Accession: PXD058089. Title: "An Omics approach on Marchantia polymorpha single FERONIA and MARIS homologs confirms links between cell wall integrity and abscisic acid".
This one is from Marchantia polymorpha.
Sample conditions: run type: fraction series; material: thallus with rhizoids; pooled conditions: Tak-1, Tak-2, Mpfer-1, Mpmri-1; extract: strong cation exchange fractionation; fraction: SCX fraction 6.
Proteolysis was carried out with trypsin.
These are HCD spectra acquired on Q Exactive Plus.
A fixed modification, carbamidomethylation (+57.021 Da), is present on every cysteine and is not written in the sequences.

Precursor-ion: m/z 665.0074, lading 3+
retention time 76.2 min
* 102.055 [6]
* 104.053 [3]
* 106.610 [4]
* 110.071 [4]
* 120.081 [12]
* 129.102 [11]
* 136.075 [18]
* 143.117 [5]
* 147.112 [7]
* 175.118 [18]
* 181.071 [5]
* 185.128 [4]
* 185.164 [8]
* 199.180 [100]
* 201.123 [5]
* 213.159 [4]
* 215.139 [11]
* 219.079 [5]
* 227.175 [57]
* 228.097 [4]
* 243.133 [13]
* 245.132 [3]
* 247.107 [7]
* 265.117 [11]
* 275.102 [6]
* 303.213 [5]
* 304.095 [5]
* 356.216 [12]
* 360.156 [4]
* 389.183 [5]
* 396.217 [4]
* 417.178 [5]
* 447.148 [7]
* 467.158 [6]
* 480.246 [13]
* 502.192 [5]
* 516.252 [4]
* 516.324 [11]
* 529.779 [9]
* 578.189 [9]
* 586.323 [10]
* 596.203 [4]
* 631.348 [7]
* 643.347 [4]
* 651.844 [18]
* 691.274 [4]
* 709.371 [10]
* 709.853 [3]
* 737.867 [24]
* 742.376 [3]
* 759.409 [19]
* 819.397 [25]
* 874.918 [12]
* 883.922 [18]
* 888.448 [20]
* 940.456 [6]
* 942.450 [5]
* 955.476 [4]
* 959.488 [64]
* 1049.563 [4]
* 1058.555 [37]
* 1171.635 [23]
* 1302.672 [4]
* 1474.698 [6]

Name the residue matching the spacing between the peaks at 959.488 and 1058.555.
It works out to 99.067, which fits valine (V) (residue mass 99.068).

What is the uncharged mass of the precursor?
First m/z − 1.00728, then × 3: 1992.000 Da.

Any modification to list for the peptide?
Yes, the following: deamidation on N6.

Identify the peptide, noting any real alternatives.
LLEYGN[Deamidated]MLVAEQDNVKR, 0.98

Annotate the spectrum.
m/z 199.18: a2
m/z 959.49: y8
m/z 227.18: b2
m/z 1058.56: y9
m/z 819.40: y14^2+
m/z 737.87: y13^2+
m/z 1171.64: y10
m/z 888.45: y7
m/z 759.41: y6
m/z 651.84: y11^2+
m/z 136.08: imm Y
m/z 175.12: y1
m/z 883.92: y15^2+
m/z 243.13: internal LE
m/z 480.25: y8^2+
m/z 356.22: b3
m/z 874.92: y15-H2O^2+
m/z 215.14: internal LE-CO
m/z 516.32: y4
m/z 586.32: y10^2+
m/z 529.78: y9^2+
m/z 185.16: internal LV-CO
m/z 631.35: y5
m/z 940.46: y16^2+
m/z 102.06: imm E
m/z 467.16: internal YGN[Deamidated]M
m/z 303.21: y2
m/z 942.45: y8-NH3
m/z 417.18: internal GN[Deamidated]ML
m/z 304.10: internal GN[Deamidated]M
m/z 360.16: internal N[Deamidated]ML
m/z 1302.67: y11
m/z 213.16: internal LV
m/z 104.05: imm M
m/z 742.38: y6-NH3
m/z 245.13: internal ML

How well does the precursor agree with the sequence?
The calculated m/z comes out at 665.0068, for an error of +0.9 ppm.

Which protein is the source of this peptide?
Ribulose bisphosphate carboxylase/oxygenase activase, chloroplastic (AXG93_3242s1460, A0A176WIP6), residues 394 to 410 (shared; other genes: 1).

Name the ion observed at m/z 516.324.
mz=516.324; ion=y4; description=the last 4 residues (NVKR), charge 1+